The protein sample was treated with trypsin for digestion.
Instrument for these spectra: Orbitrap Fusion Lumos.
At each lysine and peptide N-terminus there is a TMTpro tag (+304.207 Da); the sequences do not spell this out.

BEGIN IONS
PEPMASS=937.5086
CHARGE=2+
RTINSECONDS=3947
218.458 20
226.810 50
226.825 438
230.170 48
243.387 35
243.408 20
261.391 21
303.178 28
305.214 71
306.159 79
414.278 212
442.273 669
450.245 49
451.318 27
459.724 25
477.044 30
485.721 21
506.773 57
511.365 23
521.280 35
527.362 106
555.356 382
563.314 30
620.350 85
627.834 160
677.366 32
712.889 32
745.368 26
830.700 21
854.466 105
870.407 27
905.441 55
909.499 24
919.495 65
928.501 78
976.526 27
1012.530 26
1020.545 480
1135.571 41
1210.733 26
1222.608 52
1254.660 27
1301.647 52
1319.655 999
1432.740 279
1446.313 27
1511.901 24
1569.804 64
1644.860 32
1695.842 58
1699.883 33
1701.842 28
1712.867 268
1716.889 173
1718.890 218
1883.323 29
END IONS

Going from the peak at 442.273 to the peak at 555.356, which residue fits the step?
The peaks are 113.083 apart, matching leucine or isoleucine (L/I) with residue mass 113.084.

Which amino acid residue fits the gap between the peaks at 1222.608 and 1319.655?
A difference of 97.047 is observed; it matches proline (P), residue mass 97.053.

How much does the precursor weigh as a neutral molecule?
The value is 1873.003 Da, the product of (m/z − 1.00728) and 2.

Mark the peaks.
303.18 -> y_3 | 305.21 -> intact tag | 414.28 -> a_1 | 442.27 -> b_1 | 450.25 -> y_4 | 506.77 -> b_7++ | 521.28 -> y_5 | 527.36 -> a_2 | 555.36 -> b_2 | 563.31 -> b_8++ | 620.35 -> y_6 | 627.83 -> b_9++ | 677.37 -> b_10++ | 712.89 -> b_11++ | 854.47 -> b_5 | 919.50 -> y_9 | 928.50 -> parent-H2O++ | 1012.53 -> b_7 | 1020.55 -> y_10 | 1135.57 -> y_11 | 1222.61 -> y_12 | 1254.66 -> b_9 | 1301.65 -> y_13-H2O | 1319.66 -> y_13 | 1432.74 -> y_14 | 1699.88 -> b_14

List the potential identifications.
* HLPSDTGIEVAFAGR [high]

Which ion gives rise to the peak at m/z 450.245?
At m/z 450.245: y_4, corresponding to the last 4 residues (FAGR), charge 1+.